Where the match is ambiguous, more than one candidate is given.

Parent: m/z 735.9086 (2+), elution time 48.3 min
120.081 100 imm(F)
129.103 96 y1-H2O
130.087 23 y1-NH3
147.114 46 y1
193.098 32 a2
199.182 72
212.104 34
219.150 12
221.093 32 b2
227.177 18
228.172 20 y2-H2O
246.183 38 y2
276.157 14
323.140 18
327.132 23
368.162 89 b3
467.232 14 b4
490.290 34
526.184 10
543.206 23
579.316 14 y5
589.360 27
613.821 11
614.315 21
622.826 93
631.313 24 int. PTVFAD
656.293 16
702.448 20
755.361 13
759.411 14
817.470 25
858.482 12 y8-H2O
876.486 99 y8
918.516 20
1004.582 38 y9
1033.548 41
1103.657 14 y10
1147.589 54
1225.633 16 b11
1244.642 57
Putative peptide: GYFVKPTVFADVK [0.98]
Modified residues: none | Chemical formula: C72H107N15O18 | From protein: Aldehyde dehydrogenase 5, mitochondrial (ALD5, P40047) | Protein positions: 398-410
Probable co-eluting peptide: IIPNDTDIVTLEK/2 at m/z 735.91, with b2 227.177, y2 276.157, y4 490.290, y5 589.360, y6 702.448, y7 817.470, y8 918.516, y9 1033.548, y10 1147.589, y11 1244.642

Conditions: Organism(s): Saccharomyces cerevisiae. The sample: material: mitochondria; genotype: fmp40 deletion; method: Orbitrap Exploris 480, DDA positive mode. Protease used: trypsin. Dissociation method: HCD.